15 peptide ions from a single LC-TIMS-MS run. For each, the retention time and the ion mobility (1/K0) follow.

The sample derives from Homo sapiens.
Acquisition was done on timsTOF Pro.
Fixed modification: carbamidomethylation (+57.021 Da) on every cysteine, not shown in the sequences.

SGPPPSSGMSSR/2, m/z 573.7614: 16.8 min, 1/K0 0.890
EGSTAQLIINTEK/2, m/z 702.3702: 44.6 min, 1/K0 0.992
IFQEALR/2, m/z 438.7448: 37.8 min, 1/K0 0.788
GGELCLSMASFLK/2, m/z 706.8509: 82.1 min, 1/K0 1.006
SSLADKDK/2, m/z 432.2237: 14.8 min, 1/K0 0.762
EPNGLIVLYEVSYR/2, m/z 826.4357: 82.5 min, 1/K0 1.063
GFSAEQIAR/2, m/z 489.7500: 35.1 min, 1/K0 0.829
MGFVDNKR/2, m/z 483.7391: 19.6 min, 1/K0 0.836
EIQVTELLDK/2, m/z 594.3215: 63.3 min, 1/K0 0.910
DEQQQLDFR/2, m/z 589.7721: 38.6 min, 1/K0 0.896
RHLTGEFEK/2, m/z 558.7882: 13.4 min, 1/K0 0.872
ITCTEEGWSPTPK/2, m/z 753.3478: 39.3 min, 1/K0 1.013
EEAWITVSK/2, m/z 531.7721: 45.6 min, 1/K0 0.862
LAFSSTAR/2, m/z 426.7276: 28.0 min, 1/K0 0.788
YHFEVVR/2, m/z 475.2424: 33.3 min, 1/K0 0.847